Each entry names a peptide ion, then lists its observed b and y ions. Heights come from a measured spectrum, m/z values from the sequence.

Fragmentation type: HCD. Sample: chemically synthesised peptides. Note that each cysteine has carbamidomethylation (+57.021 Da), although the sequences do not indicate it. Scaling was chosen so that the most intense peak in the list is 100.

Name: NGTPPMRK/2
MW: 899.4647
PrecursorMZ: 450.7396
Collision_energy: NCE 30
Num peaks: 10
147.113 2 y1
172.072 14 b2
266.157 2 y4^2+
273.119 16 b3
314.684 39 y5^2+
365.207 4 y6^2+
531.307 19 y4
628.360 100 y5
729.408 4 y6
786.429 2 y7

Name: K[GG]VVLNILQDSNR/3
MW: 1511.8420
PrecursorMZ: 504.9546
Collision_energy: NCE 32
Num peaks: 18
175.119 5 y1
289.162 2 y2
310.143 2 y5^2+
334.708 2 b5^2+
342.214 3 b2
366.685 2 y6^2+
376.194 24 y3
441.282 9 b3
491.221 33 y4
554.366 9 b4
569.335 2 b9^2+
619.279 100 y5
668.409 45 b5
732.363 27 y6
781.493 43 b6
845.448 2 y7
894.577 2 b7
959.490 1 y8

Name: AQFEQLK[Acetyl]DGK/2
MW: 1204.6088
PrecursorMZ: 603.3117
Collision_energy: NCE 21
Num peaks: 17
147.113 1 y1
200.103 56 b2
204.134 8 y2
319.161 14 y3
347.171 10 b3
476.214 5 b4
489.267 11 y4
503.764 21 y8^2+
567.793 6 y9^2+
602.351 10 y5
604.273 4 b5
717.357 5 b6
730.409 16 y6
859.452 24 y7
887.462 6 b7
1002.489 5 b8
1006.520 100 y8

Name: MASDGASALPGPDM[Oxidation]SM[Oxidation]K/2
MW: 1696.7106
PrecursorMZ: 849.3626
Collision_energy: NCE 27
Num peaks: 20
203.085 3 b2
290.117 2 b3
381.180 1 y3
405.144 3 b4
447.688 1 y8^2+
462.165 2 b5
528.216 3 y4
533.202 4 b6
620.234 3 b7
691.272 10 b8
740.295 4 y6
797.317 5 y7
804.356 12 b9
894.370 100 y8
1007.454 15 y9
1078.491 6 y10
1165.523 11 y11
1236.560 2 y12
1293.581 2 y13
1408.608 1 y14

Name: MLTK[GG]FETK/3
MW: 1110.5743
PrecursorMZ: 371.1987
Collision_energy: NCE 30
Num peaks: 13
147.113 37 y1
245.132 23 b2
248.160 95 y2
262.639 1 y4^2+
346.180 5 b3
368.197 3 b5^2+
377.203 31 y3
383.708 4 y5^2+
434.232 16 y6^2+
490.774 4 y7^2+
524.271 100 y4
766.409 20 y5
867.457 17 y6

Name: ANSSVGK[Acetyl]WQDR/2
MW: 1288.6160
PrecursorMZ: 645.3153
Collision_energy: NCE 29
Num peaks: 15
175.119 12 y1
186.087 19 b2
273.119 8 b3
290.146 11 y2
360.151 3 b4
416.209 1 y6^2+
418.204 13 y3
465.743 5 y7^2+
552.775 4 y9^2+
604.284 37 y4
774.389 14 y5
831.411 100 y6
930.479 29 y7
1017.511 22 y8
1104.543 23 y9

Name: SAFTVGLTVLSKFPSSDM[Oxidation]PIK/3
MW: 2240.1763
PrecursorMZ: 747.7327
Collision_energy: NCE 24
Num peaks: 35
147.113 2 y1
159.076 16 b2
306.145 15 b3
357.250 3 y3
407.193 16 b4
445.718 20 y8^2+
504.285 3 y4
506.261 8 b5
519.252 3 y9^2+
563.282 2 b6
583.300 3 y10^2+
602.850 5 b12^2+
626.816 6 y11^2+
676.366 5 b7
683.358 9 y12^2+
706.344 2 y6
732.892 8 y13^2+
777.414 1 b8
783.416 19 y14^2+
793.376 5 y7
839.958 12 y15^2+
868.469 100 y16^2+
869.457 57 b17^2+
890.429 50 y8
918.003 48 y17^2+
968.527 49 y18^2+
989.567 2 b10
1037.497 9 y9
1042.061 32 y19^2+
1076.599 2 b11
1077.579 1 y20^2+
1165.592 1 y10
1204.694 4 b12
1252.624 3 y11
1351.762 4 b13